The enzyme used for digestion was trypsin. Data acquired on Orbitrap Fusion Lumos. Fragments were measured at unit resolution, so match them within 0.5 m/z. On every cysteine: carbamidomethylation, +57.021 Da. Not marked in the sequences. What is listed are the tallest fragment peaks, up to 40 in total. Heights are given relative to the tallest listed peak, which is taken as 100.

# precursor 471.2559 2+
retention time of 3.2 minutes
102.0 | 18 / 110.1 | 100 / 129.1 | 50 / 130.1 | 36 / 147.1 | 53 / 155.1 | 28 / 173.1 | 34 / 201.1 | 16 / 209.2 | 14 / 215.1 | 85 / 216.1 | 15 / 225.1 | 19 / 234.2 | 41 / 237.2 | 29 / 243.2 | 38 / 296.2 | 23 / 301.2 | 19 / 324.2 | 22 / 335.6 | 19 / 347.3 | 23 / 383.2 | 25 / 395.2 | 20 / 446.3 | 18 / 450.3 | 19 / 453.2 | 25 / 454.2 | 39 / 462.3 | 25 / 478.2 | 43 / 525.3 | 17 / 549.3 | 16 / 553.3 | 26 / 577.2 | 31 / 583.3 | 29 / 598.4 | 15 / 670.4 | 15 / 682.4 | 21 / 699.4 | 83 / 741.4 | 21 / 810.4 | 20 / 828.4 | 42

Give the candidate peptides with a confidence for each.
EAASHVLSK (0.99)

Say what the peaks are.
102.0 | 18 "a1" / 110.1 | 100 "imm H" / 129.1 | 50 "y1-H2O" / 130.1 | 36 "unknown" / 147.1 | 53 "y1" / 155.1 | 28 "unknown" / 173.1 | 34 "a2" / 201.1 | 16 "b2" / 209.2 | 14 "unknown" / 215.1 | 85 "unknown" / 216.1 | 15 "unknown" / 225.1 | 19 "unknown" / 234.2 | 41 "y2" / 237.2 | 29 "unknown" / 243.2 | 38 "unknown" / 296.2 | 23 "unknown" / 301.2 | 19 "unknown" / 324.2 | 22 "unknown" / 335.6 | 19 "y6²⁺" / 347.3 | 23 "y3" / 383.2 | 25 "unknown" / 395.2 | 20 "unknown" / 446.3 | 18 "y4" / 450.3 | 19 "unknown" / 453.2 | 25 "unknown" / 454.2 | 39 "unknown" / 462.3 | 25 "p-H2O²⁺" / 478.2 | 43 "b5-H2O" / 525.3 | 17 "unknown" / 549.3 | 16 "unknown" / 553.3 | 26 "unknown" / 577.2 | 31 "b6-H2O" / 583.3 | 29 "y5" / 598.4 | 15 "unknown" / 670.4 | 15 "y6" / 682.4 | 21 "unknown" / 699.4 | 83 "unknown" / 741.4 | 21 "y7" / 810.4 | 20 "unknown" / 828.4 | 42 "unknown"

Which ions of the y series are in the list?
y1, y2, y3, y4, y5, y6 and y7.

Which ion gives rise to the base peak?
That peak, m/z 110.1, is imm H: the immonium ion of histidine.

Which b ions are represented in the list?
b2.

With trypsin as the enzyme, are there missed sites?
The peptide contains none.